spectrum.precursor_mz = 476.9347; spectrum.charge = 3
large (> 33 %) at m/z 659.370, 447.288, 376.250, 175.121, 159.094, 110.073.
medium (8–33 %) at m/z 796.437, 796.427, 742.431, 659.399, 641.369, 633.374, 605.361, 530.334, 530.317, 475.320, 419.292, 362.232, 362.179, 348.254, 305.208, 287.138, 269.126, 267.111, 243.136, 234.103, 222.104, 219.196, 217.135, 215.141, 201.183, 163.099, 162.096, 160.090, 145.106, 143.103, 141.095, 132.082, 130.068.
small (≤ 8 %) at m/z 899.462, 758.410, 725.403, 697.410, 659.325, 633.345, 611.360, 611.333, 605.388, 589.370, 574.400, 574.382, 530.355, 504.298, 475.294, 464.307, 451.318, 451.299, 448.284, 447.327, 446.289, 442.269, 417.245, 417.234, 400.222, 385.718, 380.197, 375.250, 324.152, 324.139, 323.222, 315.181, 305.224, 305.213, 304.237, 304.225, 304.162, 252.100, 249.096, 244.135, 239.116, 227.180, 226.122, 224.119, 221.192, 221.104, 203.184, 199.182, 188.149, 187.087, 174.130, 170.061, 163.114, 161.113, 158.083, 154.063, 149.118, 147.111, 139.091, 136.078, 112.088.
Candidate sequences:
#1 (itraq8)-AAWHELIER: confident
Formula: C58[13C]7H101N18[15N]O17
Bonds covered: 8 of 8
From protein: dihydropyrimidine dehydrogenase (NADP(+)) (Os02g0736400, A0A0A0QMT3)
Location: 156-164
Protein's organism: Oryza sativa
Stretches of unproven order: none
Labelled peaks:
376.25: b1+
110.07: immonium H
447.29: b2+
159.09: immonium W
659.37: y5+
175.12: y1+
530.33: y4+
796.43: y6+
267.11: internal HE
215.14: internal EL-CO
419.29: a2+
243.14: internal EL
605.36: a3+
641.37: y5-H2O+
633.37: b3+
287.14: y2-NH3+
348.25: a1+
417.25: y3+
305.21: cleaved tag
239.12: internal HE-CO
385.72: b4++
899.46: b5+
304.16: y2+
249.10: internal HE-H2O
400.22: y3-NH3+
112.09: immonium R-NH3

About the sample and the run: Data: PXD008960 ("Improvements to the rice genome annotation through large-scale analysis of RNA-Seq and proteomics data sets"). Taxon: Oryza sativa. Digestion was done with trypsin.